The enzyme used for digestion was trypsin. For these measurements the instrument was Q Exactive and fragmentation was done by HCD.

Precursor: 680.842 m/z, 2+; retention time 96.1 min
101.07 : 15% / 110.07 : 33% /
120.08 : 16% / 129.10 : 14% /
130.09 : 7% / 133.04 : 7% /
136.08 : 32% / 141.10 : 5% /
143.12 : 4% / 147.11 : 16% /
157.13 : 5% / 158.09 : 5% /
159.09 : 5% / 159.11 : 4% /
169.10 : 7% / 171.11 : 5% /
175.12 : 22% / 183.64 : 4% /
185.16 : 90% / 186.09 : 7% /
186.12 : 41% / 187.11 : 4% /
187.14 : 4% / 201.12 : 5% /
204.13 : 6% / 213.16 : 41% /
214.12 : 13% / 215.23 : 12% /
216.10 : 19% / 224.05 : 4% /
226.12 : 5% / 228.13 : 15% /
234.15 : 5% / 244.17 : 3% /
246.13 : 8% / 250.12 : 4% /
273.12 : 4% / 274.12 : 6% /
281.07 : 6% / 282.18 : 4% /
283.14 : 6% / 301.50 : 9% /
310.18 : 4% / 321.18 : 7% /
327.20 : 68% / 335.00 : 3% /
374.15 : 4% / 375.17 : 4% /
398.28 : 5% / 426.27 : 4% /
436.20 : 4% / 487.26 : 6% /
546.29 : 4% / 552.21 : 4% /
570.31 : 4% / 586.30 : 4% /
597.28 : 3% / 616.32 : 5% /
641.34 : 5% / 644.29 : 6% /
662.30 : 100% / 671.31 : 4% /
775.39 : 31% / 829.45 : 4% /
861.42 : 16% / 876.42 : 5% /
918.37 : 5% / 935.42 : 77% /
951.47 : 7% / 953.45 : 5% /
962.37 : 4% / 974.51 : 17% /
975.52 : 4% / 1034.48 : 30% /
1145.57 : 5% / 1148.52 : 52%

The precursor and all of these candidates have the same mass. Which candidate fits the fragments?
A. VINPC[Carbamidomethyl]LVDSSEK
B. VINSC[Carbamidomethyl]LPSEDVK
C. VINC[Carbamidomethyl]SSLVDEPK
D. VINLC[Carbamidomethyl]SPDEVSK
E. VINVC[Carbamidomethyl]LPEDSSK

Candidate E, VINVC[Carbamidomethyl]LPEDSSK.

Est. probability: 0.99
Assignments:
129.10 y(1)-H2O
130.09 y(1)-NH3
133.04 imm C(cam)
147.11 y(1)
185.16 a(2)
186.12 int NV-CO
213.16 b(2)
214.12 int NV
228.13 int IN
234.15 y(2)
246.13 int C[Carbamidomethyl]L-CO
274.12 int C[Carbamidomethyl]L
310.18 b(3)-NH3
321.18 y(3)
327.20 b(3)
374.15 int NVC[Carbamidomethyl]
398.28 a(4)
426.27 b(4)
436.20 y(4)
586.30 b(5)
644.29 y(6)-H2O
662.30 y(6)
775.39 y(7)
935.42 y(8)
1034.48 y(9)
1148.52 y(10)